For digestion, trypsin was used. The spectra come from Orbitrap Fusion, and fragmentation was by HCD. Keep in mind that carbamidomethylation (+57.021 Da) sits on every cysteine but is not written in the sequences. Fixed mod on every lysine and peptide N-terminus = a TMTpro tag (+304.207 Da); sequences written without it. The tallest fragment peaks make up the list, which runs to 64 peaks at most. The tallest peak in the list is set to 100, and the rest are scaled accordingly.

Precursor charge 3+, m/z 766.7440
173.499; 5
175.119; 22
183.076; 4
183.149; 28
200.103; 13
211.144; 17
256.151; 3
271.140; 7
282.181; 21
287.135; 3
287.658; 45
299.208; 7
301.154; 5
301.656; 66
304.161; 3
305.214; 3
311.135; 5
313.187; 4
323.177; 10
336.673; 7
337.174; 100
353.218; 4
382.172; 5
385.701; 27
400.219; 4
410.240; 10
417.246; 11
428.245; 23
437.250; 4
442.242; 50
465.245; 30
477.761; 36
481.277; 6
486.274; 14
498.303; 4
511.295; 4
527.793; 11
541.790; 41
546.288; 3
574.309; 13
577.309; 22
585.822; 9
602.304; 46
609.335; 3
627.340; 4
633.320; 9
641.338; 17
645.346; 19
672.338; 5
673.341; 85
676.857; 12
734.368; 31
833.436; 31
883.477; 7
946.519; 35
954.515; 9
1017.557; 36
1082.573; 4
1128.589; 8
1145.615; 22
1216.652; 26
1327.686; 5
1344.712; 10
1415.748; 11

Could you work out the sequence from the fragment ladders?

At charge 3+, a precursor m/z of 766.7440 gives a neutral mass of 2297.210 Da.

Series: y; read from: C-terminus; start: water plus a proton (19.018):
y1 175.119: +156.101 = R
y2 304.161: +129.042 = E
y3 417.246: +113.085 = L/I
y4 546.288: +129.042 = E
y5 633.320: +87.032 = S
y6 734.368: +101.048 = T
y7 833.436: +99.068 = V
y8 946.519: +113.083 = L/I
y9 1017.557: +71.038 = A
y10 1145.615: +128.058 = Q
y11 1216.652: +71.037 = A
y12 1344.712: +128.060 = Q
y13 1415.748: +71.036 = A
From: last y ion; to: whole peptide (MH+); difference: 882.47 = a gap that this step does not resolve

The b series goes from the N-terminus, and its starting value is a proton (1.007):
b1 465.245: +464.238 = C(+57.02) with the terminal +304.21
b2 602.304: +137.059 = H
b3 673.341: +71.037 = A
b5 883.477: +210.136 = a gap (could be L/I + P, in either order)
b6 954.515: +71.038 = A
b7 1082.573: +128.058 = Q

So far the sequence reads CHA[210.136]AQAQALVTSELER, with masses in place of the unread parts. L stands for leucine or isoleucine, which have the same mass.

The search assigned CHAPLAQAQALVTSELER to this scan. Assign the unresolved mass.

Gap 210.136 -> PL (210.137)
Total: 2297.212 Da calculated, 2297.210 Da from the precursor.

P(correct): 99%
Ion assignments: {"175.119": "y1", "304.161": "y2", "417.246": "y3", "546.288": "y4", "633.320": "y5", "734.368": "y6", "833.436": "y7", "946.519": "y8", "1017.557": "y9", "1145.615": "y10", "1216.652": "y11", "1344.712": "y12", "1415.748": "y13", "465.245": "b1", "602.304": "b2", "301.656": "b2²⁺", "673.341": "b3", "337.174": "b3²⁺", "385.701": "b4²⁺", "883.477": "b5", "442.242": "b5²⁺", "954.515": "b6", "477.761": "b6²⁺", "1082.573": "b7", "541.790": "b7²⁺", "577.309": "b8²⁺", "641.338": "b9²⁺", "676.857": "b10²⁺", "287.135": "y2-NH3", "400.219": "y3-NH3", "1128.589": "y10-NH3", "1327.686": "y12-NH3", "437.250": "a1", "574.309": "a2", "645.346": "a3", "183.149": "internal-PL-CO", "200.103": "internal-AQ", "211.144": "internal-PL", "271.140": "internal-AQA", "282.181": "internal-APL", "313.187": "internal-LAQ", "353.218": "internal-APLA", "410.240": "internal-PLAQ", "481.277": "internal-PLAQA", "609.335": "internal-PLAQAQ", "305.214": "cleaved tag"}